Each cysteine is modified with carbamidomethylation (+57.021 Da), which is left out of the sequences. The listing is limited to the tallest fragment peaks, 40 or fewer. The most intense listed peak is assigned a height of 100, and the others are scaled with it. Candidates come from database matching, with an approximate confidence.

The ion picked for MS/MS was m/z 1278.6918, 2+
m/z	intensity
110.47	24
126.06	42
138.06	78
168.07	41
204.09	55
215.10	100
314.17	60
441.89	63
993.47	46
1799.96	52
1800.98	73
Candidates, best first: {"DVVLTQTPPTLLATIGQSVSISCR": "60%"}
Fragment ions:
215.10  b2
314.17  b3
993.47  y9
1799.96  y17

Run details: Sample origin: Rattus norvegicus. Conditions of this sample: method: nanoLC-MS/MS, data-dependent acquisition, label-free. Protease: trypsin.